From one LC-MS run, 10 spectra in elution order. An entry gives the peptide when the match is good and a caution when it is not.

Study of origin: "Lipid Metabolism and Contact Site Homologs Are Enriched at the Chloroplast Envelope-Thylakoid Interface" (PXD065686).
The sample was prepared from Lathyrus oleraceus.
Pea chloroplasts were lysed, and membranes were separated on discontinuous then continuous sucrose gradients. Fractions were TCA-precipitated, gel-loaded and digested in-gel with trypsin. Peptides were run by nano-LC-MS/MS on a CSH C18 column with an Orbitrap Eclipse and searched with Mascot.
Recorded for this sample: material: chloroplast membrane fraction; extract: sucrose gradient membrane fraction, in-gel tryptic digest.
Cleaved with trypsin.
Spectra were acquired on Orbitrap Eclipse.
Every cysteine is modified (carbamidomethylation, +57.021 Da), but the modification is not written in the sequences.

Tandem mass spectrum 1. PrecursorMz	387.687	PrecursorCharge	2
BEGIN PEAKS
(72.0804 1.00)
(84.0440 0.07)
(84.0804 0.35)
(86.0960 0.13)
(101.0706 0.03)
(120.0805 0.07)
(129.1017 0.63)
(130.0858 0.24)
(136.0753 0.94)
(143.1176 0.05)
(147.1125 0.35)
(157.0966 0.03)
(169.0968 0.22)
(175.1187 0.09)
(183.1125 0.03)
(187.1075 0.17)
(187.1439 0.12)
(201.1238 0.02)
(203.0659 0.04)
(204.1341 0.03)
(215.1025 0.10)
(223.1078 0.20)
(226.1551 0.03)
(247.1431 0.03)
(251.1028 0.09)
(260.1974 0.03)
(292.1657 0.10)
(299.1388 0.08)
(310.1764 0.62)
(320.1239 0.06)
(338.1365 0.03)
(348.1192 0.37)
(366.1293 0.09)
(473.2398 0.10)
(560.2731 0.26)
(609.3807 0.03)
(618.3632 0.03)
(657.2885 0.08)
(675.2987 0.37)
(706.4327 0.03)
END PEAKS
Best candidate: VDSNDPK
Confidence: 0.75
Lower-ranked matches: other - 0.25
Measured neutral mass: 773.359 Da
Ion assignments:
72.0804	V immonium
129.1017	y1-H2O
675.2987	y6
84.0804	K-NH3 immonium
147.1125	y1
560.2731	y5
130.0858	y1-NH3
187.1075	a2
473.2398	y4
215.1025	b2
657.2885	y6-H2O
226.1551	y2-H2O

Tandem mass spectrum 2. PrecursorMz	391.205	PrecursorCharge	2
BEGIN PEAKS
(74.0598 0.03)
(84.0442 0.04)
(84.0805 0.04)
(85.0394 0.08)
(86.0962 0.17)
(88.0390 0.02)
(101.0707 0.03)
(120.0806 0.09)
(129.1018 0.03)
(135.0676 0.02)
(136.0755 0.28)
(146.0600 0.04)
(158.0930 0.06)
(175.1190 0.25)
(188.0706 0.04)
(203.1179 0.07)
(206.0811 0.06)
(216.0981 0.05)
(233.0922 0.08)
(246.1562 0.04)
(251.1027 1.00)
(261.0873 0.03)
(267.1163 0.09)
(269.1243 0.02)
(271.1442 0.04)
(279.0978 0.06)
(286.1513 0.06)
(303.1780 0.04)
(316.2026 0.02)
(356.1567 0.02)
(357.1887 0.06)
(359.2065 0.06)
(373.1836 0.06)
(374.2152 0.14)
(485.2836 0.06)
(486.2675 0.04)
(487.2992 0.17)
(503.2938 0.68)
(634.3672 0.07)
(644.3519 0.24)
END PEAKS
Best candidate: no reliable match
Measured neutral mass: 780.395 Da

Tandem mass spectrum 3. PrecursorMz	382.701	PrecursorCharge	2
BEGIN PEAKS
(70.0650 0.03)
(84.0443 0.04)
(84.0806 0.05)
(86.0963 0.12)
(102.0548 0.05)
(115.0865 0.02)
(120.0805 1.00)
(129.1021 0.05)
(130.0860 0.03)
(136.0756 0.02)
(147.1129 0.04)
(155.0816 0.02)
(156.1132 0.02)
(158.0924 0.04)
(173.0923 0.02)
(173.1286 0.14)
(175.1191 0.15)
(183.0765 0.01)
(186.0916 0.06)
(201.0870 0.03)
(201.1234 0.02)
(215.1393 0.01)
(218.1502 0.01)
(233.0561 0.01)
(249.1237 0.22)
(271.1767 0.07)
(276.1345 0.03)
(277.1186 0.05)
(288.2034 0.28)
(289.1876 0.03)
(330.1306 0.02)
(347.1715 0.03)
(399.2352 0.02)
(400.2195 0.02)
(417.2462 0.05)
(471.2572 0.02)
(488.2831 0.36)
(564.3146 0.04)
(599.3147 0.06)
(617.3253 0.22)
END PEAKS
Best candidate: FEANGVK
Confidence: 0.80
Lower-ranked matches: other - 0.20
Measured neutral mass: 763.387 Da
Ion assignments:
120.0805	F immonium
488.2831	y5
249.1237	a2
617.3253	y6
599.3147	y6-H2O
84.0806	K-NH3 immonium
129.1021	y1-H2O
277.1186	b2
417.2462	y4
102.0548	E immonium
84.0443	E-H2O immonium
147.1129	y1
201.0870	internal EA
130.0860	y1-NH3
173.0923	internal EA-CO
399.2352	y4-H2O
400.2195	y4-NH3
471.2572	y5-NH3
183.0765	internal EA-H2O

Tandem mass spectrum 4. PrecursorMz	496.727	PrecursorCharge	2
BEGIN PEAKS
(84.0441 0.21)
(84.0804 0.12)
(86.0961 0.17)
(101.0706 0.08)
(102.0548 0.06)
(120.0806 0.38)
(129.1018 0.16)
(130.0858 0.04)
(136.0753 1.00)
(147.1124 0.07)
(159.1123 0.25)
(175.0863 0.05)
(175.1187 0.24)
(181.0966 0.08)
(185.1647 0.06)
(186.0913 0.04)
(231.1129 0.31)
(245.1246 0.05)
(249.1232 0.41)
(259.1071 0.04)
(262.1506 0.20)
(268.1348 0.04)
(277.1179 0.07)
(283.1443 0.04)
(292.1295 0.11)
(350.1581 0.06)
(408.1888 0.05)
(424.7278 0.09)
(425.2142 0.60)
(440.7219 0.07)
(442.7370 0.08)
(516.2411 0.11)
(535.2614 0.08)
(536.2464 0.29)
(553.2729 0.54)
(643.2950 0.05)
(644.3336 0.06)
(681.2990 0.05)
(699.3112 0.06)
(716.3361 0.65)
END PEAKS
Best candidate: EFYQYSR
Confidence: 0.95
Share of listed intensity explained: 73%
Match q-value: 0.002
Measured neutral mass: 991.439 Da
Ion assignments:
136.0753	Y immonium
716.3361	y5
425.2142	y3
553.2729	y4
249.1232	a2
120.0806	F immonium
536.2464	y4-NH3
175.1187	y1
84.0441	E-H2O immonium
262.1506	y2
292.1295	internal YQ
101.0706	Q immonium
535.2614	y4-H2O
277.1179	b2
102.0548	a1
699.3112	y5-NH3
350.1581	y5-NH3²⁺
408.1888	y3-NH3
245.1246	y2-NH3
259.1071	b2-H2O
268.1348	y4-H2O²⁺

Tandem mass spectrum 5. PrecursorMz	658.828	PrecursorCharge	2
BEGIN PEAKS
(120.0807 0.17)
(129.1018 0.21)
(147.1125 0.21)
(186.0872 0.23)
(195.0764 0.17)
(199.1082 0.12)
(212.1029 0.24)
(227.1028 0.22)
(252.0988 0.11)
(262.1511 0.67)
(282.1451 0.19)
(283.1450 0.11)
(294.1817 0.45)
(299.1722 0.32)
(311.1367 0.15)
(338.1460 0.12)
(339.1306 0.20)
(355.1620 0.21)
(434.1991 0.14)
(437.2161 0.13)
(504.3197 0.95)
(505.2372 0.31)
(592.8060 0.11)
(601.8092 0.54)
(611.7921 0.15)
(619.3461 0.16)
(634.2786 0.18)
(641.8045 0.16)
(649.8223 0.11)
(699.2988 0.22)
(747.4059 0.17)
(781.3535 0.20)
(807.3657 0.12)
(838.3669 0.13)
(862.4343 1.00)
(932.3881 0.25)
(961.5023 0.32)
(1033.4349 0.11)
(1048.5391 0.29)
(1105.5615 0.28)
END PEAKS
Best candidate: none found
Measured neutral mass: 1315.641 Da

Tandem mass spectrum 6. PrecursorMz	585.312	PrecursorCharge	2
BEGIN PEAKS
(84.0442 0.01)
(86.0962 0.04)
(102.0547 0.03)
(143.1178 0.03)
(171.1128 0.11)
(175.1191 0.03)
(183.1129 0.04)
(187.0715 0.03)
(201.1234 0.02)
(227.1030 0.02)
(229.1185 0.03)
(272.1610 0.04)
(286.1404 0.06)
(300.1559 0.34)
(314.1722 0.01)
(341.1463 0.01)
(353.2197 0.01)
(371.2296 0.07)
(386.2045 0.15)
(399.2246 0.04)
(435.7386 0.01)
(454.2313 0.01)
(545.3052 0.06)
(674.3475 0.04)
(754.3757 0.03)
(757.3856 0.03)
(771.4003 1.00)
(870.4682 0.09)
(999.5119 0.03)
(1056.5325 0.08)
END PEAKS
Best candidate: none found
Measured neutral mass: 1168.609 Da

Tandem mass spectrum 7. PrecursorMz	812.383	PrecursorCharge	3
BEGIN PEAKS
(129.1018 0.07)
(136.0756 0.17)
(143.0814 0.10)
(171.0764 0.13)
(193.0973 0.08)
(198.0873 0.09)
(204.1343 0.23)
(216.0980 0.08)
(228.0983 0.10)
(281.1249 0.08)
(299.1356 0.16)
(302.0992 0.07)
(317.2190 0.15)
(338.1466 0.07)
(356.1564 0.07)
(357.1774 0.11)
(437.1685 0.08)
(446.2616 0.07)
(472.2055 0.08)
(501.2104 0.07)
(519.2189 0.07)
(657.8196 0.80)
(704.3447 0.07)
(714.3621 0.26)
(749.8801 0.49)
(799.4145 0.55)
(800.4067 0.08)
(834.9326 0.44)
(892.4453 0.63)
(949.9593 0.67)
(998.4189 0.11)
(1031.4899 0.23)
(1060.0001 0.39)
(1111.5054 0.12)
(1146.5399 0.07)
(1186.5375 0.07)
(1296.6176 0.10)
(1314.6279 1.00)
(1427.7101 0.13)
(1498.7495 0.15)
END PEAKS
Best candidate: no confident match
Measured neutral mass: 2434.127 Da

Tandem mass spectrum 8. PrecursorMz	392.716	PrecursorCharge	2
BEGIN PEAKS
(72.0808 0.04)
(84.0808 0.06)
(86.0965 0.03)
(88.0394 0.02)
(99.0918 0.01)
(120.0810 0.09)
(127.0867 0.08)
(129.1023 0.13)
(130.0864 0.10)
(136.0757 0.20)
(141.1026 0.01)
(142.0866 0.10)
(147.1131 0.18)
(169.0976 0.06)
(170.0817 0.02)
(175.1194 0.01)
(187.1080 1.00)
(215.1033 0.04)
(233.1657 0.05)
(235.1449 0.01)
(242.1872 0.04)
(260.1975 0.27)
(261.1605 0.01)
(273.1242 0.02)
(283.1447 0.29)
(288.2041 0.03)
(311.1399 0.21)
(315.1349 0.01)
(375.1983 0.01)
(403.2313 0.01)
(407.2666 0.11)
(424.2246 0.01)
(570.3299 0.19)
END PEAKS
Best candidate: not identified
Measured neutral mass: 783.417 Da

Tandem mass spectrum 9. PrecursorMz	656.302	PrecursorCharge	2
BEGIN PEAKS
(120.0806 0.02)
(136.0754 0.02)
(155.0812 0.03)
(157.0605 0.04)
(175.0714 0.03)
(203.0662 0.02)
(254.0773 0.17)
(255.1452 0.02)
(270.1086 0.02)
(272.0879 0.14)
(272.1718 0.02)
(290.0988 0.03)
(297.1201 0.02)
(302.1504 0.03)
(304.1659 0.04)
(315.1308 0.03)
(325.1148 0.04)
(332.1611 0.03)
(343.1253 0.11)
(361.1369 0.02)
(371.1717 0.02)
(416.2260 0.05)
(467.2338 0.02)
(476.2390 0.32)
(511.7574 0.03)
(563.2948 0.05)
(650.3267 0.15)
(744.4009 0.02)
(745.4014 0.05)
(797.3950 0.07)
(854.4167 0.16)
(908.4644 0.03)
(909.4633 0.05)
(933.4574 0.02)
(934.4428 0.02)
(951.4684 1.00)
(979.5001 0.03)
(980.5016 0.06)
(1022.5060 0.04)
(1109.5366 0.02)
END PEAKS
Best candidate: not identified
Measured neutral mass: 1310.589 Da

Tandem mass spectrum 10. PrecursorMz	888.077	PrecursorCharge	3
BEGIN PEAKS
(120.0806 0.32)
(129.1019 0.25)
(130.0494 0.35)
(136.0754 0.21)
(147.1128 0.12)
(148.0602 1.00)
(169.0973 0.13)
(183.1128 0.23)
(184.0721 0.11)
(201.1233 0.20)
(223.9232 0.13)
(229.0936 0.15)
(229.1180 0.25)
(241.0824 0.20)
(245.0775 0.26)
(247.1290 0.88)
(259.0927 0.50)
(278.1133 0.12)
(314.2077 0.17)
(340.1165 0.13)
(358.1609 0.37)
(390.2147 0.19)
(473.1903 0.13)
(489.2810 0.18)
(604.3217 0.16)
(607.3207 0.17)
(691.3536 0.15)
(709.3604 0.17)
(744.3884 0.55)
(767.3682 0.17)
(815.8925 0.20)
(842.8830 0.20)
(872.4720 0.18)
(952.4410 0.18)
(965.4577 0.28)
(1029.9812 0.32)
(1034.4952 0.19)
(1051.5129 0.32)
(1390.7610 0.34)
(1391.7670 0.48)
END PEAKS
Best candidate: not identified
Measured neutral mass: 2661.209 Da